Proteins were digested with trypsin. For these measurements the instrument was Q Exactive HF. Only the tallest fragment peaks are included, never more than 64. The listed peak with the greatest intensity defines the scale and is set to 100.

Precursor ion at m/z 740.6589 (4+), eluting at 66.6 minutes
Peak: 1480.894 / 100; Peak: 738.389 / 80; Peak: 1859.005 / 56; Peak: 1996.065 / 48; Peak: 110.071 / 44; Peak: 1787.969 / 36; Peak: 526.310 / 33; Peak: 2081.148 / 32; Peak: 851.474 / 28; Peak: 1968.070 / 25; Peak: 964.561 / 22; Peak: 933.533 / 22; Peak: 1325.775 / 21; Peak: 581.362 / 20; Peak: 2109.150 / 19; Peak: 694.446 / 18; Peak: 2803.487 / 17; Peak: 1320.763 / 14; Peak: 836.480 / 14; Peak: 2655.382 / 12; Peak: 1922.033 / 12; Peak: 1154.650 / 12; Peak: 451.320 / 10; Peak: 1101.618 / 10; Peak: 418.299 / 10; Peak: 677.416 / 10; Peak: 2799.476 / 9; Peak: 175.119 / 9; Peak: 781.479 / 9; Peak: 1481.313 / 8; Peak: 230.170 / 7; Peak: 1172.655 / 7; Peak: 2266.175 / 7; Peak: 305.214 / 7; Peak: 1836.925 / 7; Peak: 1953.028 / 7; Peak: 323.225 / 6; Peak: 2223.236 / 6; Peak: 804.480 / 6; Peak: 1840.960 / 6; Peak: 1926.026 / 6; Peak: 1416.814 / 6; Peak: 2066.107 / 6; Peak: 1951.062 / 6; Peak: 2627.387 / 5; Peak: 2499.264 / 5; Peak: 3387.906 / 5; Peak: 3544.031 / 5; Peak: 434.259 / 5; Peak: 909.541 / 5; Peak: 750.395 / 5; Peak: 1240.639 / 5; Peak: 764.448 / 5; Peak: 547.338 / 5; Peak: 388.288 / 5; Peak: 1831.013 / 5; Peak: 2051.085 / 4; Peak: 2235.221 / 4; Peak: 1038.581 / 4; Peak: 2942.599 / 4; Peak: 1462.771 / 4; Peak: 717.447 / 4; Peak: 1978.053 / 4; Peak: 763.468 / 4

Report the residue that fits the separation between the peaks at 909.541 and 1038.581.
Spacing 129.040 -> glutamate (E), residue mass 129.043.

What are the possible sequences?
[TMTpro]-LYISQESDK[TMTpro]DAHLIPDHTIR [99%]

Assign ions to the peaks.
175.119 y1, 526.310 y4, 738.389 y6, 851.474 y7, 964.561 y8, 1101.618 y9, 1172.655 y10, 1922.033 y14, 2051.085 y15, 2266.175 y17, 418.299 b1, 581.362 b2, 694.446 b3, 781.479 b4, 909.541 b5, 1038.581 b6, 1240.639 b8, 1787.969 b10, 1859.005 b11, 1996.065 b12, 2109.150 b13, 1154.650 y10-H2O, 763.468 b4-H2O, 1978.053 b12-H2O, 2655.382 b18-NH3, 1831.013 a11, 1968.070 a12, 2081.148 a13, 750.395 int. SDK[TMTpro]D, 110.071 imm. H, 305.214 cleaved tag

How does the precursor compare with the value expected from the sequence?
Computed m/z 740.6588, giving +0.2 ppm error.

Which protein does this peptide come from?
Phosphatidylinositol 4-kinase alpha (Pi4ka, O08662), residues 593 to 612.

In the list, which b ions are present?
b1, b2, b3, b4, b5, b6, b8, b10, b11, b12 and b13.